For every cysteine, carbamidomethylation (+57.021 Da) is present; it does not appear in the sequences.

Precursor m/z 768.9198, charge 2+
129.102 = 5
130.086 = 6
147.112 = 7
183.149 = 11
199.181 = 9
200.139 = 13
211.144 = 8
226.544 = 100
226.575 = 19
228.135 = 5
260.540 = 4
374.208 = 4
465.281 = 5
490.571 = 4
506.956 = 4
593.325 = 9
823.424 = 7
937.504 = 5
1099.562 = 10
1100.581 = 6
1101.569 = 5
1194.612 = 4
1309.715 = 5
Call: NLPIYLETPYVSK
Confidence: fairly high
Lower-ranked matches: n/a
Molecular formula: C73H113N15O21 | Error: +1.0 ppm | Backbone bonds with an ion: 5 of 12 | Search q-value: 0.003 | Protein's organism: Fervidobacterium pennivorans | Precursor neutral mass: 1535.825 Da | Residues the ladder does not order: N1-L2, P3-I4, Y5-L6, E7-T8, P9-S12
Marked peaks: 129.10 y(1)-18; 130.09 y(1)-17; 147.11 y(1); 200.14 a(2); 228.14 b(2); 374.21 int(PIY); 593.33 y(5); 823.42 y(7); 1099.56 y(9); 1309.72 y(11)

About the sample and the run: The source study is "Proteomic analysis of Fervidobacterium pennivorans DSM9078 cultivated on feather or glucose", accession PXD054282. The biological source of the sample is Fervidobacterium pennivorans DSM 9078. Sample details: strain: DSM 9078; genome: CP003260. The proteins underwent trypsin digestion. Data acquired on Orbitrap Exploris 480.